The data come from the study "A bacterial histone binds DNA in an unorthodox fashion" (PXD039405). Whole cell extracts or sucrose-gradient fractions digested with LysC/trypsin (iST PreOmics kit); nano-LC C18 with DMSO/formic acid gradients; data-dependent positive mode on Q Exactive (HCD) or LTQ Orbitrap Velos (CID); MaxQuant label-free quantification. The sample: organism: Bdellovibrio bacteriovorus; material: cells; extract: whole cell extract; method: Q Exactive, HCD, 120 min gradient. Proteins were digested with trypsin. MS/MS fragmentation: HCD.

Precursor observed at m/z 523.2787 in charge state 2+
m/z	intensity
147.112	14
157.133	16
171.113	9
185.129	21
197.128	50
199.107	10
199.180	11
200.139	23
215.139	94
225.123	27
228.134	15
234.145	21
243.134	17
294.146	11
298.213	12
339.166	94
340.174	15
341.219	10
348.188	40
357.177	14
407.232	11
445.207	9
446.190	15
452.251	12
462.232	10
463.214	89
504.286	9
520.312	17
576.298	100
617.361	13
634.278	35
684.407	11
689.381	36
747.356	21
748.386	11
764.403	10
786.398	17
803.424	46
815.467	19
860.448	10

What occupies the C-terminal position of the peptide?
Lysine, K.

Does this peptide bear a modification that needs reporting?
None.

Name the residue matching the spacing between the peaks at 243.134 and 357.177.
gap=114.043; residue=asparagine (N); residue mass=114.043

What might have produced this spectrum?
* ELNLIDNSK, 0.99

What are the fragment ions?
y1+ = 147.112, int(LN-CO) = 200.139, a2+ = 215.139, b2-H2O+ = 225.123, int(LN) = 228.134, y2+ = 234.145, b2+ = 243.134, b3-H2O+ = 339.166, int(LNL) = 341.219, y3+ = 348.188, b3+ = 357.177, y4-H2O+ = 445.207, y4-NH3+ = 446.190, b4-H2O+ = 452.251, y4+ = 463.214, y5+ = 576.298, y6+ = 689.381, y7-NH3+ = 786.398, y7+ = 803.424
Probable second peptide in the scan: LALLGDNGSGK/2 at m/z 522.79, with b2+ = 185.129, b3+ = 298.213, y5+ = 462.232, y7+ = 634.278, y9+ = 860.448